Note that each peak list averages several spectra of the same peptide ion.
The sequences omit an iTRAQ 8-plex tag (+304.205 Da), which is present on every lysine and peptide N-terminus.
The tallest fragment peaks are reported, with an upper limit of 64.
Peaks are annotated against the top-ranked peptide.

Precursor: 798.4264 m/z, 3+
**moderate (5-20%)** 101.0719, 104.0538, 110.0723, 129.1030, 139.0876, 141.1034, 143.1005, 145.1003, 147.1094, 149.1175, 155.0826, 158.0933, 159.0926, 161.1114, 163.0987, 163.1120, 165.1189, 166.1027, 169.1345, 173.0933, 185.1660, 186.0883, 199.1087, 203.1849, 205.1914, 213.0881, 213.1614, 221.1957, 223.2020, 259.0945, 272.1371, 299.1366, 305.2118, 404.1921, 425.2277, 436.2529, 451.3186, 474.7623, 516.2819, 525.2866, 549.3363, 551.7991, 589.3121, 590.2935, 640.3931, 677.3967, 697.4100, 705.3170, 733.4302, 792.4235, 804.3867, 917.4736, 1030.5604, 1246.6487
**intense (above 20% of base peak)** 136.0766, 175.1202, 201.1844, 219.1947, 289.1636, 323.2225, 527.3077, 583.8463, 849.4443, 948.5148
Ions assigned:
- y(1)+, 175.1202
- y(2)+, 289.1636
- y(3)+, 404.1921
- y(5)+, 590.2935
- y(6)+, 705.3170
- y(7)+, 804.3867
- y(8)+, 917.4736
- y(9)+, 1030.5604
- b(1)+, 436.2529
- b(2)+, 549.3363
- b(4)+, 677.3967
- b(5)+, 792.4235
- b(6)+, 849.4443
- b(7)+, 948.5148
- y(1)-NH3+, 158.0933
- y(2)-NH3+, 272.1371
- b(11)-H2O+, 1246.6487
- M immonium, 104.0538
- whole tag, 305.2118
Matches:
#1 MLGADGVTAGSVLLVDSVN(deam)NR 99%
Modifications: deamidation on N19
Share of listed intensity explained: 41%
Bond coverage: 14 of 20

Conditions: The specimen is from Escherichia coli. Fragmentation type: HCD.